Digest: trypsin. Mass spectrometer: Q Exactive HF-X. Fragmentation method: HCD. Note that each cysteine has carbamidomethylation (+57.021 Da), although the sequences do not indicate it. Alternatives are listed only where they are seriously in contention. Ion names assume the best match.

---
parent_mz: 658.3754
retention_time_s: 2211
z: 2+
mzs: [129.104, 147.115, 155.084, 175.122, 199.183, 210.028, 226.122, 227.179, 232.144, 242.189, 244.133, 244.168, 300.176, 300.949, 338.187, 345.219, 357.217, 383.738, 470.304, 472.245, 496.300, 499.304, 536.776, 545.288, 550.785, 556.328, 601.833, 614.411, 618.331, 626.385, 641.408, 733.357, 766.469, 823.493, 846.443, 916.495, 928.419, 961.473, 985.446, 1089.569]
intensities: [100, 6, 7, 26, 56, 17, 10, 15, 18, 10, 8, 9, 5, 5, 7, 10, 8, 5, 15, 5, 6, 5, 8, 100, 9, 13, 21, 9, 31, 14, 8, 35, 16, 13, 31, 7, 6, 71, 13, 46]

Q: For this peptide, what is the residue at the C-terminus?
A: Arginine [R].

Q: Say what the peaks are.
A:
175.122  y1
232.144  y2
618.331  y6
733.357  y7
846.443  y8
961.473  y9
1089.569  y10
545.288  y10++
601.833  y11++
227.179  b2
470.304  b4
536.776  y10-NH3++
199.183  a2
242.189  int. IK
244.133  int. KD
357.217  int. IKD
472.245  int. KDLD

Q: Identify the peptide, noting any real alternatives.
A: IIKDLDASVEGR (99%)

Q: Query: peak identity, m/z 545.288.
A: m/z 545.288 = y10++; the last 10 residues (KDLDASVEGR), charge 2+.

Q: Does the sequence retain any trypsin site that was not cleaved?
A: The enzyme failed to cut after K3, giving a count of 1.